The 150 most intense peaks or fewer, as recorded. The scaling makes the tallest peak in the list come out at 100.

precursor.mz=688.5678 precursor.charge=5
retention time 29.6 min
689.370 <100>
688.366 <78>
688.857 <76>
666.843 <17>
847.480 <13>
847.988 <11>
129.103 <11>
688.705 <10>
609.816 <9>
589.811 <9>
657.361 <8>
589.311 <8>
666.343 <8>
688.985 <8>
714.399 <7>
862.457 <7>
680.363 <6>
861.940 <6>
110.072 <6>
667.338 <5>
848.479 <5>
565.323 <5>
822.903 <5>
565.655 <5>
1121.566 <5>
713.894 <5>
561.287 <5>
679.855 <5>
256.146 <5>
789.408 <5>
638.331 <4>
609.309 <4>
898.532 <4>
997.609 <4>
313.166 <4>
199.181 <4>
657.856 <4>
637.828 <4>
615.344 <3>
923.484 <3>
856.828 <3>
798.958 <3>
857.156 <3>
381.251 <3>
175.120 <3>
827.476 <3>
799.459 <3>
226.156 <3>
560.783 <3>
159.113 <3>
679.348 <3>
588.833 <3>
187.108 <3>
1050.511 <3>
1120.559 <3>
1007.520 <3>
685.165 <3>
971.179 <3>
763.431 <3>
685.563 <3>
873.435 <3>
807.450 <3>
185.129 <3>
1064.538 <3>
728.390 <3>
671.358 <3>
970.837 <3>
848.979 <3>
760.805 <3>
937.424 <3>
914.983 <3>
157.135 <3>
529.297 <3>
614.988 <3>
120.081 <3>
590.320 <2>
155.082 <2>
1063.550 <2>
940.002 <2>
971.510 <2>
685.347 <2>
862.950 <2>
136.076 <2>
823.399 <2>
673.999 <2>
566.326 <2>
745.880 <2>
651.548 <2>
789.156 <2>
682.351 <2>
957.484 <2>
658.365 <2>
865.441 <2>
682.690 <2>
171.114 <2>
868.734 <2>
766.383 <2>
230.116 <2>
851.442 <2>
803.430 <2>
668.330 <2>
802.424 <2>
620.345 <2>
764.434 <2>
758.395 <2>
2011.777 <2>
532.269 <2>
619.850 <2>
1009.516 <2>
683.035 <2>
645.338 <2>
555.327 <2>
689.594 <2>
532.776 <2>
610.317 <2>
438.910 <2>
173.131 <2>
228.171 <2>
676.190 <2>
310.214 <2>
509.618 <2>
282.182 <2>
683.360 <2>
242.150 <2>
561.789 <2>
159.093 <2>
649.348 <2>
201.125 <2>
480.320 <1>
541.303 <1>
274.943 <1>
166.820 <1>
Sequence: SVVKDPFDRVNTGDNTPAVIHYNIVAGDRIR, probable
Chemical formula: C150H240N46O47 | Monoisotopic mass: 3437.7804 Da | Error: +6.5 ppm | Explained intensity: 19% | Cleavages seen: 11 of 30 | From protein: Fumarate hydratase (DEACI_0125, A0A8S0W653) | Location: 109-139 | Protein's organism: Acididesulfobacillus acetoxydans
Fragment matches: 110.072 (immonium H), 120.081 (immonium F), 136.076 (immonium Y), 159.113 (a2), 175.120 (y1), 187.108 (b2), 256.146 (b5-H2O++), 529.297 (b5), 565.323 (y15+++), 565.655 (y15+++ iso1), 588.833 (y10++), 657.361 (y11++), 671.358 (b12-NH3++), 679.855 (b12++), 680.363 (b12++ iso1), 685.165 (precursor-NH3^5), 713.894 (y12++), 714.399 (y12++ iso1), 763.431 (y13++), 798.958 (y14++), 799.459 (y14++ iso1), 822.903 (b15++), 823.399 (b15++ iso1), 847.480 (y15++), 847.988 (y15++ iso1), 873.435 (b16++), 957.484 (b18++), 970.837 (y26+++), 971.179 (y26+++ iso1), 971.510 (y26+++ iso2), 1063.550 (b20++)
Further peaks fit a co-eluting peptide: APLVVALVGPTGVGK/2 at m/z 689.43, with 282.182 (b3), 381.251 (b4), 480.320 (b5), 615.344 (y7), 898.532 (y10), 997.609 (y11)

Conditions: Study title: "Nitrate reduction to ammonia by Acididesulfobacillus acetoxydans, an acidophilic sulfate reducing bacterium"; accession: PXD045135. Sample source (organism): Acididesulfobacillus acetoxydans. Sample conditions: strain: DSM 29876; material: cells; medium: anoxic basal medium with glycerol and yeast extract; time: mid-exponential phase; treatment: nitrate as electron acceptor (20 mM nitrate). Digestion protease: trypsin. Measured on Orbitrap Exploris 480 (HCD).